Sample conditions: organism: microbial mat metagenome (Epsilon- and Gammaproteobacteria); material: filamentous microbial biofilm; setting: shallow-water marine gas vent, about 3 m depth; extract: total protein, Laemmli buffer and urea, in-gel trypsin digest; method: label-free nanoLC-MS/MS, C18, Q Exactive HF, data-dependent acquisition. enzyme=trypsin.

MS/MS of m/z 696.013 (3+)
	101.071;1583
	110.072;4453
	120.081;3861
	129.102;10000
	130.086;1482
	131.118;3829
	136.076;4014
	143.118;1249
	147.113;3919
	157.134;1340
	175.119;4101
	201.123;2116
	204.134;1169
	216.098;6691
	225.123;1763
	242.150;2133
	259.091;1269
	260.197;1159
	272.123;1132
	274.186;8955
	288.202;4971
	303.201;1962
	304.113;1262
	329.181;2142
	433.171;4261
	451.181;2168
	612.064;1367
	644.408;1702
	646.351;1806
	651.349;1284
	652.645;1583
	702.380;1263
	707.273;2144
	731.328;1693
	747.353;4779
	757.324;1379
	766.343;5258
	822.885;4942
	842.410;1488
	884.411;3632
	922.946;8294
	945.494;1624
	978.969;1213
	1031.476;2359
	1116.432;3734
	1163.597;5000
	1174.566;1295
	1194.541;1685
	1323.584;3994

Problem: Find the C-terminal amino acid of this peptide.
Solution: Arginine, i.e. R.

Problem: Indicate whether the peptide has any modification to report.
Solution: Negative.

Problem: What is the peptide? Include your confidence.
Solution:
- IQSIIAHEYFHNWTGNR, 99%

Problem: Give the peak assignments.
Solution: 101.071 is immonium Q | 110.072 is immonium H | 120.081 is immonium F | 136.076 is immonium Y | 175.119 is y1 | 225.123 is b2-NH3 | 242.150 is b2 | 329.181 is b3 | 747.353 is y6 | 766.343 is y12(2+) | 822.885 is y13(2+) | 884.411 is y7 | 922.946 is y15(2+) | 1031.476 is y8 | 1194.541 is y9 | 1323.584 is y10

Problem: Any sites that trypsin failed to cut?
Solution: Count: 0.